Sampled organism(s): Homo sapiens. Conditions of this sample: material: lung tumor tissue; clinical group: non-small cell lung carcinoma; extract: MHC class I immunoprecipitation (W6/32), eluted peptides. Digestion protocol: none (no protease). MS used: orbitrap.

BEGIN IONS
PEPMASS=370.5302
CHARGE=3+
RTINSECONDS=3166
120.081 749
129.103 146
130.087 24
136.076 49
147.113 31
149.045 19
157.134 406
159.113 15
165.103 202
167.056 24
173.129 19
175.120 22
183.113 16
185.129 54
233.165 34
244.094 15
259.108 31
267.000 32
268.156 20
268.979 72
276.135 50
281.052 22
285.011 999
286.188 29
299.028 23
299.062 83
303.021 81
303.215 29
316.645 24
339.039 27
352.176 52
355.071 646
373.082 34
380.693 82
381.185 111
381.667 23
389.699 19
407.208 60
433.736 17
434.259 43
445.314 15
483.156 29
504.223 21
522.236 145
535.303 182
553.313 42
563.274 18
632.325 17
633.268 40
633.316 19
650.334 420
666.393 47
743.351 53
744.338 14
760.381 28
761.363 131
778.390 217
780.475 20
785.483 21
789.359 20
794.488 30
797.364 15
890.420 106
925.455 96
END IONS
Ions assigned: 147.113 (y1 +K); 303.215 (y2 +R); 434.259 (y3 +M); 535.303 (y4 +T); 268.156 (y4^2); 650.334 (y5 +D); 778.390 (y6 +Q); 389.699 (y6^2); 925.455 (y7 +F); 185.129 (b2 +AI); 129.103 (y1-18); 130.087 (y1-17); 286.188 (y2-17); 632.325 (y5-18); 760.381 (y6-18); 761.363 (y6-17); 380.693 (y6-18^2); 381.185 (y6-17^2); 789.359 (b7-18); 157.134 (a2); 244.094 (internal QD); 276.135 (internal FQ); 504.223 (internal DTMR); 120.081 (immonium F)
Assignment: AIFQDTMRK (0.99)
PTMs: none
Calculated mass: 1108.5699 Da
Backbone bonds with an ion: 7 of 8
Source protein: Pulmonary surfactant-associated protein B (SFTPB, P07988)
Location: 86-94
Organism: Homo sapiens
Residues whose order the peaks leave open: A1-I2